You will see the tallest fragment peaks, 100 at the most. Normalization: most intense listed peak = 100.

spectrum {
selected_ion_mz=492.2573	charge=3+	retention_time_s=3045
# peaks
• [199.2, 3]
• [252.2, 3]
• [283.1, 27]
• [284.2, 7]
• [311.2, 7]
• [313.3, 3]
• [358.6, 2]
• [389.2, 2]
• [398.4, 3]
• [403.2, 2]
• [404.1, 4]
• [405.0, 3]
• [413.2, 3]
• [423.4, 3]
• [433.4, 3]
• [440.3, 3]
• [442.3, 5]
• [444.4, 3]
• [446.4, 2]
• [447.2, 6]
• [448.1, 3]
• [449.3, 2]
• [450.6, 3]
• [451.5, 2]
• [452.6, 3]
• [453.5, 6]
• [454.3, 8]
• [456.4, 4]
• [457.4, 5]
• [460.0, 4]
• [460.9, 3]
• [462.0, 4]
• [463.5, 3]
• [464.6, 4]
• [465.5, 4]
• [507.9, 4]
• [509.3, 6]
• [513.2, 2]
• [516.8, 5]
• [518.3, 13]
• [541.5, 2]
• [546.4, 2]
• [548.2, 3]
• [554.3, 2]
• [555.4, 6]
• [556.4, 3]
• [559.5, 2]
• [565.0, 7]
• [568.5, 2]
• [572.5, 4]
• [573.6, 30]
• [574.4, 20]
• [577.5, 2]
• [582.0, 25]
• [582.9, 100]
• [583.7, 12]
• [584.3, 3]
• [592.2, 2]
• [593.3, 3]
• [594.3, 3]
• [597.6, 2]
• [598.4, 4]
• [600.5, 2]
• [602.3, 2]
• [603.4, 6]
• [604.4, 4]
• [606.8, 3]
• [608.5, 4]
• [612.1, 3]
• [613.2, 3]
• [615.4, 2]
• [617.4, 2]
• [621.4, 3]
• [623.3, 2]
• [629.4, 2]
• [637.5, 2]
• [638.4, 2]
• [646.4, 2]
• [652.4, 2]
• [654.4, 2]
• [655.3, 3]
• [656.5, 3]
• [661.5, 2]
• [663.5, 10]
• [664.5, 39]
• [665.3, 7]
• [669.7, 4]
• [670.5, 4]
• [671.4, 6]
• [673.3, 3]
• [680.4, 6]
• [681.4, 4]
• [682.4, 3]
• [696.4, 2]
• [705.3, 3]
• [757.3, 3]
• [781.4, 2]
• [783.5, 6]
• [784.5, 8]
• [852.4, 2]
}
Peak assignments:
313.3,y_2
555.4,y_4
670.5,y_5
518.3,y_8++
582.9,y_9++
664.5,y_10++
311.2,b_2
582.0,b_9++
283.1,a_2
Sequence: FYEEVHDLER(+6)K(+4)
Est. probability: 0.99
Could also be: none
Modifications: a heavy SILAC label on R10 and a SILAC label on K11
Intensity explained: 38%
Bonds covered: 6 of 10
Neutral mass: 1473.750 Da
Order taken from the database: E4-H6, L8-E9, R10-K11

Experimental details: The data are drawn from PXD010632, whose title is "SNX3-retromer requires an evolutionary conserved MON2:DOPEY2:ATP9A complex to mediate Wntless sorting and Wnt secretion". Sample organism: Homo sapiens. Sample conditions: strain: RPE-1; material: cell lysate; extract: GFP nanotrap immunoprecipitation; silac channels: GFP (light), GFP-SNX3 (medium), GFP-SNX12 (heavy). Protease used: trypsin. Spectra were recorded on LTQ Orbitrap Velos using CID fragmentation. Fragments were measured at unit resolution, so match them within 0.5 m/z.